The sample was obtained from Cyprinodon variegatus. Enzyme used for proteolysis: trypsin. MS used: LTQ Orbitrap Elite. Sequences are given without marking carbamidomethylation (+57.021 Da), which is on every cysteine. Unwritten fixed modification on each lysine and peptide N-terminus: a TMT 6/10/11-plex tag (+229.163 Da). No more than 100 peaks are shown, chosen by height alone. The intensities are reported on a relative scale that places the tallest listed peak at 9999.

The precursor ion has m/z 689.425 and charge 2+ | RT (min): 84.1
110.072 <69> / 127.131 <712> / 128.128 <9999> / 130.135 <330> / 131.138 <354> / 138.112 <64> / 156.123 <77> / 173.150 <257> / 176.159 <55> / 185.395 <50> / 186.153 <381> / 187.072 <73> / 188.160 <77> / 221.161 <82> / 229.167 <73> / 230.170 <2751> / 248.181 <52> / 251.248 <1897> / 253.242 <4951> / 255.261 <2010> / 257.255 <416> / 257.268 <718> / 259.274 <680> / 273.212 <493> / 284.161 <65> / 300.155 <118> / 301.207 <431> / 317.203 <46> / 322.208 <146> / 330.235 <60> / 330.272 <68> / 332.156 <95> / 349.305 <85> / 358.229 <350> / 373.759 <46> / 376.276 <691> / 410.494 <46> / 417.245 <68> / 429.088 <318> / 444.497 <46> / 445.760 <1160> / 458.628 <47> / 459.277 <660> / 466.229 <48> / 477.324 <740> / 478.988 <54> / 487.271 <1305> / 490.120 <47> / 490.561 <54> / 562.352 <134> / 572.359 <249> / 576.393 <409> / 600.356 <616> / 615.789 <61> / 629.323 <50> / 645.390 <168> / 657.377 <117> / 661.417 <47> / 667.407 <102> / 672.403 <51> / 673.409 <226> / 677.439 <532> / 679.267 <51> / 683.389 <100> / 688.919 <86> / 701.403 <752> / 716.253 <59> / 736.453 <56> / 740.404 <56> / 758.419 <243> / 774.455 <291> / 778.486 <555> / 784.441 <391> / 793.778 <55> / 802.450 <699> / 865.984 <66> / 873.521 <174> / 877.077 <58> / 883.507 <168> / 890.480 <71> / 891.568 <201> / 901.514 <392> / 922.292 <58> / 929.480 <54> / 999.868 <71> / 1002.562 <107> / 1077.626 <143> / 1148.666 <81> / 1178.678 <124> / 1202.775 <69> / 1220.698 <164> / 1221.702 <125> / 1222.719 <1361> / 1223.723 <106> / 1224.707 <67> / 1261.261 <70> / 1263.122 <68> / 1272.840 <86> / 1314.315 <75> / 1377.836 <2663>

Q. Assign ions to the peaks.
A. {"376.276": "y1+", "477.324": "y2+", "576.393": "y3+", "677.439": "y4+", "778.486": "y5+", "891.568": "y6+", "1077.626": "y8+", "301.207": "b1+", "358.229": "b2+", "487.271": "b3+", "600.356": "b4+", "701.403": "b5+", "802.450": "b6+", "901.514": "b7+", "1002.562": "b8+", "683.389": "b5-H2O+", "784.441": "b6-H2O+", "883.507": "b7-H2O+", "273.212": "a1+", "330.235": "a2+", "459.277": "a3+", "572.359": "a4+", "673.409": "a5+", "774.455": "a6+", "873.521": "a7+", "1377.836": "p+", "300.155": "int. GEL", "230.170": "cleaved tag", "127.131": "reporter", "128.128": "reporter", "130.135": "reporter", "131.138": "reporter"}

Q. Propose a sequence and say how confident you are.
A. AGELTTVTK 99%

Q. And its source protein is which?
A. Zgc:153704 (A0A3Q2G183), residues 179 to 187.

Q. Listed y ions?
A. y1, y2, y3, y4, y5, y6 and y8.

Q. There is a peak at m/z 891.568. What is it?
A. m/z 891.568: y6+, the last 6 residues (LTTVTK), charge 1+.

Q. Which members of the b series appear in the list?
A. b1, b2, b3, b4, b5, b6, b7 and b8.